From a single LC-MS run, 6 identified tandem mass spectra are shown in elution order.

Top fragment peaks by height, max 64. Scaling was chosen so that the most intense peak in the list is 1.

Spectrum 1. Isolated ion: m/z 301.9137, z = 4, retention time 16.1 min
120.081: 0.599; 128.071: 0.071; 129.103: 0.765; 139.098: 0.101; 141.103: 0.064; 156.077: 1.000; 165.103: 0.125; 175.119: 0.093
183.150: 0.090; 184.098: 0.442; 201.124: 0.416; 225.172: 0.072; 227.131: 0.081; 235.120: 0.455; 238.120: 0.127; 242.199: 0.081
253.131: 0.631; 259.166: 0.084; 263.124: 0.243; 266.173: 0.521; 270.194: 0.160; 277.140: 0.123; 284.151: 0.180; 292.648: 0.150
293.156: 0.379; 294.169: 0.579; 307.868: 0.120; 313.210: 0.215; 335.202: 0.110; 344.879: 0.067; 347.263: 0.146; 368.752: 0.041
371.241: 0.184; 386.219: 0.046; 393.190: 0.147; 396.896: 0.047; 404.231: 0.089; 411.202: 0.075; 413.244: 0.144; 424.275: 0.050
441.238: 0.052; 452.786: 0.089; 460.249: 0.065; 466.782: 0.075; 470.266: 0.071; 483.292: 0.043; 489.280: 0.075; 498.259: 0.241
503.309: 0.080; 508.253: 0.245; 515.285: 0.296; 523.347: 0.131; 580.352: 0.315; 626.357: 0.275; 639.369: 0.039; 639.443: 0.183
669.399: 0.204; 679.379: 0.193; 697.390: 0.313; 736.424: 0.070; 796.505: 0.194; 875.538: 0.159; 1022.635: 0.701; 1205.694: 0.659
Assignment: RHFGKAPGTPH, probability 99%
Bonds covered: 8 of 10
Assigned peaks: 156.077 y1; 253.131 y2; 411.202 y4; 508.253 y5; 294.169 b2; 441.238 b3; 498.259 b4; 626.357 b5; 697.390 b6; 235.120 y2-H2O; 393.190 y4-H2O; 277.140 b2-NH3; 679.379 b6-H2O; 266.173 a2; 413.244 a3; 470.266 a4; 669.399 a6; 404.231 internal FGKA; 120.081 imm. F

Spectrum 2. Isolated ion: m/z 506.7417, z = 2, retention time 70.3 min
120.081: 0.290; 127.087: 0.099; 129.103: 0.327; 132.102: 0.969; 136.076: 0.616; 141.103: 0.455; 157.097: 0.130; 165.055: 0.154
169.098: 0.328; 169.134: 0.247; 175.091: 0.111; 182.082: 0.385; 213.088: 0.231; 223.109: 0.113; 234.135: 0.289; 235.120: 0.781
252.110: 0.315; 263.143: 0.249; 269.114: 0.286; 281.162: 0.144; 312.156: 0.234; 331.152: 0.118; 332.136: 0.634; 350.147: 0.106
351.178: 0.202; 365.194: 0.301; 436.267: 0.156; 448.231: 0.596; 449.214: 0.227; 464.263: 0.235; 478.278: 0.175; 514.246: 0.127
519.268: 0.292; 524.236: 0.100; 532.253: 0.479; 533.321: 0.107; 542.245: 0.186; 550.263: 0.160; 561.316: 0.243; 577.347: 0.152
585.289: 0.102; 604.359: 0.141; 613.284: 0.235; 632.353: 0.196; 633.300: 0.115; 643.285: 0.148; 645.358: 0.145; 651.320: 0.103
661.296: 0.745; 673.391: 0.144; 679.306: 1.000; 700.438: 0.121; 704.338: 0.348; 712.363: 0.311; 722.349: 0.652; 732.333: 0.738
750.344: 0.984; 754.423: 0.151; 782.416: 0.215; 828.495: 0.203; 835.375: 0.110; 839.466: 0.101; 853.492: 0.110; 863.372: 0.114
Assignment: HPDVTEAML, probability 99%
Bonds covered: 7 of 8
Assigned peaks: 132.102 y1; 263.143 y2; 235.120 b2; 350.147 b3; 449.214 b4; 550.263 b5; 679.306 b6; 750.344 b7; 332.136 b3-H2O; 532.253 b5-H2O; 661.296 b6-H2O; 331.152 b6-H2O 2+; 732.333 b7-H2O; 863.372 b8-H2O; 722.349 a7; 312.156 internal PDV; 542.245 internal PDVTE; 613.284 internal PDVTEA

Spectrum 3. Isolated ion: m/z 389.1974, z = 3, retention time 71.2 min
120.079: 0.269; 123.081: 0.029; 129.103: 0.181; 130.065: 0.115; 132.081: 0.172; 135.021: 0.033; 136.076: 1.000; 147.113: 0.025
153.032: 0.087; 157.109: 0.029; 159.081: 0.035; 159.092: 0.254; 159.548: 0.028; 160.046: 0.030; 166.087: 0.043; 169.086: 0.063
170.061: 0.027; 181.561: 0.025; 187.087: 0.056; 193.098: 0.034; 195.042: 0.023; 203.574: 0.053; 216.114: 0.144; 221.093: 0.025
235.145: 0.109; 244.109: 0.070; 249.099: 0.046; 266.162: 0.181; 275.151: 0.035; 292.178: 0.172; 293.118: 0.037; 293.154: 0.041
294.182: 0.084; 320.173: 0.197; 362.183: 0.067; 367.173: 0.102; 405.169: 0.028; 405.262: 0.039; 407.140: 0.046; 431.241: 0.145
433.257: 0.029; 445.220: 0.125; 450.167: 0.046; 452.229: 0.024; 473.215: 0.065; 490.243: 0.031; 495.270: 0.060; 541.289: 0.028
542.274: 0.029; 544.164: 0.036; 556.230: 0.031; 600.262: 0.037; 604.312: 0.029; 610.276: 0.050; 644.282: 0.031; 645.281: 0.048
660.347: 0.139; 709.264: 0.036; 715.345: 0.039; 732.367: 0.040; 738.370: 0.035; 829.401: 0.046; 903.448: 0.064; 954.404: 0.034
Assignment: VYGWTQHKF, probability 99%
Bonds covered: 5 of 8
Assigned peaks: 166.087 y1; 294.182 y2; 431.241 y3; 660.347 y5; 903.448 y7; 452.229 y7 2+; 541.289 y4-H2O; 542.274 y4-NH3; 829.401 y6-NH3; 235.145 a2; 193.098 internal YG-CO; 216.114 internal GW-CO; 221.093 internal YG; 244.109 internal GW; 266.162 internal HK; 367.173 internal TQH; 473.215 internal GWTQ; 495.270 internal TQHK; 120.079 imm. F; 136.076 imm. Y; 159.092 imm. W

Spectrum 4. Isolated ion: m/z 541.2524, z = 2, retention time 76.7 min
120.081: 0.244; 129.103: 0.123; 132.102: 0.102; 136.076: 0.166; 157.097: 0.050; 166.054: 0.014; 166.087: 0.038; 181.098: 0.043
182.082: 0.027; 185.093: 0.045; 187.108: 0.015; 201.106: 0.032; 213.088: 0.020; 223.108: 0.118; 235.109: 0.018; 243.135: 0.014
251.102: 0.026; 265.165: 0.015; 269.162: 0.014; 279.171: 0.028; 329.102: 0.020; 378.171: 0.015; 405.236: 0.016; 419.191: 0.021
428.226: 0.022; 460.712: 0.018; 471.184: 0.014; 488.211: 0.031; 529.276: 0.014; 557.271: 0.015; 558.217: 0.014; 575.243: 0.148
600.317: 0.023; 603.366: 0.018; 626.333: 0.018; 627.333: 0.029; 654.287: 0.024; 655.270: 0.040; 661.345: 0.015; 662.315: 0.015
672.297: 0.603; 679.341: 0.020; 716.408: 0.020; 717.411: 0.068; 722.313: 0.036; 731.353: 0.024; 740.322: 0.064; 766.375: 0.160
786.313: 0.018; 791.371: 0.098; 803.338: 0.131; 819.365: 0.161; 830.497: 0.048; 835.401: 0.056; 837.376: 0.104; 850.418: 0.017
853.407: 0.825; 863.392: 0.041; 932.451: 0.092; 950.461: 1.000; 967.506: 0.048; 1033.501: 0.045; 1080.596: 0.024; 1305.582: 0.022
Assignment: MPSSREDFL, probability 99%
Bonds covered: 6 of 8
Assigned peaks: 132.102 y1; 279.171 y2; 679.341 y5; 766.375 y6; 853.407 y7; 950.461 y8; 803.338 b7; 662.315 y5-NH3; 835.401 y7-H2O; 932.451 y8-H2O; 786.313 b7-NH3; 201.106 a2; 157.097 internal PS-CO; 185.093 internal PS; 428.226 internal PSSR; 488.211 internal SRED; 557.271 internal PSSRE; 672.297 internal PSSRED; 120.081 imm. F

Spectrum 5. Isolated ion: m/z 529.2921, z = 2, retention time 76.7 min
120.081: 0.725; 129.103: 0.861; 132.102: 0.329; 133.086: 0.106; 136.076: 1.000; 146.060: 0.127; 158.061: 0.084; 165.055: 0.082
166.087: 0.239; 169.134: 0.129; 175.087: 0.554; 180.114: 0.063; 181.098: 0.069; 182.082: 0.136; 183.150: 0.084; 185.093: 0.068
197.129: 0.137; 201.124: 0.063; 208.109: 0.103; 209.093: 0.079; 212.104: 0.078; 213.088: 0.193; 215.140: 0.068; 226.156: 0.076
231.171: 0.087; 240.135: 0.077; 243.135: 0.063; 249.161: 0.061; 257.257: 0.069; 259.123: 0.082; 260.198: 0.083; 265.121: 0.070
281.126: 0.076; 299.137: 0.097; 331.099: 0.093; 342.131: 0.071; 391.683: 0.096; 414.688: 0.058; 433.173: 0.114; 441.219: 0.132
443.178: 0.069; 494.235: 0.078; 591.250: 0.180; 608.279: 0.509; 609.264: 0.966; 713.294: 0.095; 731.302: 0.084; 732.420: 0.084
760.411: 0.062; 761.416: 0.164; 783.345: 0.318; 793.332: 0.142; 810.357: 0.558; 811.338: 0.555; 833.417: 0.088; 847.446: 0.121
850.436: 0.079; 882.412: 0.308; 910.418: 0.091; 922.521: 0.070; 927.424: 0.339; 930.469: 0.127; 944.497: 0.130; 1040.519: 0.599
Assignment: IPDETLEKL, probability 90%
Bonds covered: 5 of 8
Assigned peaks: 132.102 y1; 260.198 y2; 732.420 y6; 847.446 y7; 944.497 y8; 183.150 a2

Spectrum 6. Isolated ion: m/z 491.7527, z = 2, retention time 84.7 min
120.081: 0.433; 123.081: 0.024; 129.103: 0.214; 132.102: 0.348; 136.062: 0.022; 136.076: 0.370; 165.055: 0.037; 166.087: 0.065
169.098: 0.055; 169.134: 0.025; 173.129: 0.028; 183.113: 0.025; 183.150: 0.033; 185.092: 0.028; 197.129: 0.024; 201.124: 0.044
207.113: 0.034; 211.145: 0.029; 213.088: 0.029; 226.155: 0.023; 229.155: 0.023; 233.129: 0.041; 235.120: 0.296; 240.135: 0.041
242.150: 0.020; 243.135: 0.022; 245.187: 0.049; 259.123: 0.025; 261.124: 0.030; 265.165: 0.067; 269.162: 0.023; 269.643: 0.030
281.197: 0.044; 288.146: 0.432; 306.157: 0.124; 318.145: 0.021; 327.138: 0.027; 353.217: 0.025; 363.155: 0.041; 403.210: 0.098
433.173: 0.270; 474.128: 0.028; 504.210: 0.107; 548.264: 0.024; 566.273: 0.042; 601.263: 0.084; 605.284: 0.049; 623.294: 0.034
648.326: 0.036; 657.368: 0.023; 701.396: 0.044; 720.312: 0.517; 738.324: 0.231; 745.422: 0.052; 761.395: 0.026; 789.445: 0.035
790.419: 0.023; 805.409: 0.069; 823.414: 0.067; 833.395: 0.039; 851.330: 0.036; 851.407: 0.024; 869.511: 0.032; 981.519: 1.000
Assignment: HPAPYGDLL, probability 99%
Bonds covered: 7 of 8
Assigned peaks: 132.102 y1; 245.187 y2; 235.120 b2; 306.157 b3; 403.210 b4; 566.273 b5; 623.294 b6; 738.324 b7; 851.407 b8; 288.146 b3-H2O; 548.264 b5-H2O; 605.284 b6-H2O; 720.312 b7-H2O; 833.395 b8-H2O; 823.414 a8; 169.098 internal PA; 233.129 internal PY-CO; 261.124 internal PY; 318.145 internal PYG; 433.173 internal PYGD; 601.263 internal PAPYGD; 136.076 imm. Y

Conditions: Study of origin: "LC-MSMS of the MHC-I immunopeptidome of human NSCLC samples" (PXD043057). Sample from Homo sapiens. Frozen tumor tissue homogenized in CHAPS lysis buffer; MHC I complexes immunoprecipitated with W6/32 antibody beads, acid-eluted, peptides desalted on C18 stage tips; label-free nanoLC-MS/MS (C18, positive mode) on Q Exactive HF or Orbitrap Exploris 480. Sample conditions: material: lung tumor tissue; clinical group: non-small cell lung carcinoma; extract: MHC class I immunoprecipitation (W6/32), eluted peptides. The spectra come from peptides that were not subjected to protease digestion.